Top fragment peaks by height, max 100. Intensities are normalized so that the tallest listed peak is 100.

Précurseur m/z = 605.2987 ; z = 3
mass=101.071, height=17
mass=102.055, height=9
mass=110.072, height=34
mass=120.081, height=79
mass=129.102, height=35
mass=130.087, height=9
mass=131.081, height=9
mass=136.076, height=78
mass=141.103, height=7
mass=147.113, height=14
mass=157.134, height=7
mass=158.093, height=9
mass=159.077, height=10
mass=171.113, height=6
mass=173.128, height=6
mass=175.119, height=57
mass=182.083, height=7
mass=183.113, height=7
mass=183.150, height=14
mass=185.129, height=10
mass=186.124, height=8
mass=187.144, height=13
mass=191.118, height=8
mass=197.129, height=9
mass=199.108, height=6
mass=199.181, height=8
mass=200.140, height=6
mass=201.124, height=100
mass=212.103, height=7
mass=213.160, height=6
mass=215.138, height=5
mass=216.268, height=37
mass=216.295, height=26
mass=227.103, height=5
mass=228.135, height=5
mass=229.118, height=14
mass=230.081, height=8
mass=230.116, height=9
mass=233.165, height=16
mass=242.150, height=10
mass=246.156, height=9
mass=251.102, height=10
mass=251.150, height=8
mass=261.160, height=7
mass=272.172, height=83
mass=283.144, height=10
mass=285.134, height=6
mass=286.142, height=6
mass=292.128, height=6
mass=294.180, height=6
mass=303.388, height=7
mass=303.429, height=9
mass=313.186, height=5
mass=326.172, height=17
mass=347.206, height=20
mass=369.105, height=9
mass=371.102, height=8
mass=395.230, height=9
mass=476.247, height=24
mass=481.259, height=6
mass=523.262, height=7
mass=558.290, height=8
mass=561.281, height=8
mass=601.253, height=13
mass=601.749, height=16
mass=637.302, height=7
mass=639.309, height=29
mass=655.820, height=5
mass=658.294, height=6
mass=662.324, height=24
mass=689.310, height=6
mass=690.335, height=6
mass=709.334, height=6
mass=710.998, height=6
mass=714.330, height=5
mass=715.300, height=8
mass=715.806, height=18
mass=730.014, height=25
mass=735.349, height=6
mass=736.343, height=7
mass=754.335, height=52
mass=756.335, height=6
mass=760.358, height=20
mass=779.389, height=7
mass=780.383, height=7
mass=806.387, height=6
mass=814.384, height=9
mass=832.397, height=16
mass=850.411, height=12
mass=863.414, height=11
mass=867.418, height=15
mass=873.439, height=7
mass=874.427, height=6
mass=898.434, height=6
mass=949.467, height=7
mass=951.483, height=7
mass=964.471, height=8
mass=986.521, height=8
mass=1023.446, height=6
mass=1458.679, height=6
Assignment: YFLHTSTPLDYEATR
Match confidence: 99%
Competing matches: n/a
Elemental formula: C83H120N20O26; Calculated monoisotopic mass: 1812.8683 Da; Intensity explained: 36%; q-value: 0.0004; Taxon: Homo sapiens; Order not fixed by the main ion series: Y1-H4, S6-T7, A13-T14
Fragment assignments: 175.119 y1 | 347.206 y3 | 476.247 y4 | 639.309 y5 | 754.335 y6 | 867.418 y7 | 964.471 y8 | 561.281 b4 | 662.324 b5 | 850.411 b7 | 158.093 y1-NH3 | 230.116 y4-NH3^2 | 832.397 b7-H2O | 283.144 a2 | 286.142 int. STP | 326.172 int. PLD | 689.310 int. PLDYEA | 102.055 immonium E | 110.072 immonium H | 120.081 immonium F | 136.076 immonium Y

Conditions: Sample from Homo sapiens. Sample conditions: material: brain tissue; clinical group: idiopathic Parkinson's disease. The proteins were cleaved with trypsin. Peptides were fragmented with HCD and the spectra were recorded on Q Exactive HF.